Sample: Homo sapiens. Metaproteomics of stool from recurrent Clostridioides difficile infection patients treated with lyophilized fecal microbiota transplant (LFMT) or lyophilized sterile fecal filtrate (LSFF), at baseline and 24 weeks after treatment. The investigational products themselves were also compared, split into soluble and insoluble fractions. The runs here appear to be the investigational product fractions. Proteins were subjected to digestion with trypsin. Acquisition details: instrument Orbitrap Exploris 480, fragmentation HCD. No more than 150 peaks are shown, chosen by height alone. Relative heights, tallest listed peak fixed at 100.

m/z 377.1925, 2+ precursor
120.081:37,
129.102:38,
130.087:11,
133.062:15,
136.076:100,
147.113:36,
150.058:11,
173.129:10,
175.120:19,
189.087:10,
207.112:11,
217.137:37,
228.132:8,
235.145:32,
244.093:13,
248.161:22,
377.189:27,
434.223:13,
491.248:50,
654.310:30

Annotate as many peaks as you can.
147.113 = y1 +K, 248.161 = y2 +T, 434.223 = y4 +GE, 491.248 = y5 +G, 654.310 = y6 +Y, 129.102 = y1-H2O, 130.087 = y1-NH3, 235.145 = a2, 244.093 = internal-GGE, 136.076 = imm(Y)

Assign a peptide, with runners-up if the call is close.
VYGGETK
Conf.: 99%

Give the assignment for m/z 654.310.
The peak at m/z 654.310 is the ion y6, which here means the last 6 residues (YGGETK), charge 1+.

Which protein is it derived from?
Immunoglobulin J chain (JCHAIN, P01591), residues 139 to 145.